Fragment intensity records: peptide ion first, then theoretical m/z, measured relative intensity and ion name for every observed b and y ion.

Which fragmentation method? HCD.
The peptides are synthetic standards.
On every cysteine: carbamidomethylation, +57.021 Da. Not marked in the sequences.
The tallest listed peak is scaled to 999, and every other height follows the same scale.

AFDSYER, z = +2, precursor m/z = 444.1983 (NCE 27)
175.119|60 <y1>
219.113|120 <b2>
304.162|20 <y2>
334.140|30 <b3>
408.680|20 <y6++>
467.225|60 <y3>
554.257|310 <y4>
669.284|999 <y5>
816.352|80 <y6>

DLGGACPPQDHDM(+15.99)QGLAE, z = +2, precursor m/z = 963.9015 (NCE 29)
219.098|160 <y2>
229.118|100 <b2>
286.140|40 <b3>
332.182|40 <y3>
343.161|160 <b4>
389.203|40 <y4>
414.198|509 <b5>
574.229|470 <b6>
677.291|250 <y12++>
757.306|70 <y13++>
798.314|210 <b15++>
849.846|50 <y16++>
854.856|110 <b16++>
890.375|50 <b17++>
1031.410|60 <y9>
1256.521|120 <y11>
1353.574|999 <y12>
1513.605|70 <y13>
1538.600|60 <b14>

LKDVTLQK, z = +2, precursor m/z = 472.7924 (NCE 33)
147.113|909 <y1>
242.186|120 <b2>
275.171|210 <y2>
357.213|120 <b3>
388.255|130 <y3>
416.250|320 <y7++>
489.303|200 <y4>
557.329|80 <b5>
588.372|220 <y5>
703.398|999 <y6>